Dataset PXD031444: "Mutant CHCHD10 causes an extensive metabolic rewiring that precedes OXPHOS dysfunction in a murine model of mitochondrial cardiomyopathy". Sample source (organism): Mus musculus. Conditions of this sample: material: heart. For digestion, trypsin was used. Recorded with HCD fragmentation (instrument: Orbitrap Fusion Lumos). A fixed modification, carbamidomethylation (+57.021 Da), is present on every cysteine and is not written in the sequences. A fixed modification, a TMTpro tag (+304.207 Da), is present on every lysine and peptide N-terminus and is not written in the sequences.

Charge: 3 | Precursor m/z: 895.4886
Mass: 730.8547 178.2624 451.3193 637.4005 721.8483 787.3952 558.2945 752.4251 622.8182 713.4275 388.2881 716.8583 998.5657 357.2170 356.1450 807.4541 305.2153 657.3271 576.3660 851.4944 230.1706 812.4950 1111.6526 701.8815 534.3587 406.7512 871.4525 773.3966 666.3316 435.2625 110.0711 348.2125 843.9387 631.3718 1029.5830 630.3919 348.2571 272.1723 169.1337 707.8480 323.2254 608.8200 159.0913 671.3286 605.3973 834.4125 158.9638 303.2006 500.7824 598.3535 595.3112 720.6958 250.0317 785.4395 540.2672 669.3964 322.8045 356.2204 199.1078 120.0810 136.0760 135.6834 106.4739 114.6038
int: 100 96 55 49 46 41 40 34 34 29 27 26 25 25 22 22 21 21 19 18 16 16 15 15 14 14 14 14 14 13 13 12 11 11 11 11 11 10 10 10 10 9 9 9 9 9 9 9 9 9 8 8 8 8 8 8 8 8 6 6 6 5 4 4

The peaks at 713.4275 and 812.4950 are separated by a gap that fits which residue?
For a gap of 99.0675, the match is valine (V), with residue mass 99.0684.

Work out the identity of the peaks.
451.3193	y1 +K
637.4005	y2 +W
752.4251	y3 +D
851.4944	y4 +V
998.5657	y5 +F
1111.6526	y6 +I
576.3660	b3 +AVT
713.4275	b4 +H
357.2170	b4^2+
812.4950	b5 +V
406.7512	b5^2+
435.2625	b6^2+ +G
500.7824	b7^2+ +M
558.2945	b8^2+ +D
622.8182	b9^2+ +E
666.3316	b10^2+ +S
730.8547	b11^2+ +E
787.3952	b12^2+ +I
843.9387	b13^2+ +I
348.2125	b4-H2O^2+
657.3271	b10-H2O^2+
721.8483	b11-H2O^2+
348.2571	a1
356.2204	int. EII
110.0711	imm. H
120.0810	imm. F
159.0913	imm. W
305.2153	tag ion

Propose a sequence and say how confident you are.
AVTHVGMDESEIIFVDWK
Probability correct: 90%

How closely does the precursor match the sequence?
Computed m/z 895.4798, giving +9.8 ppm error.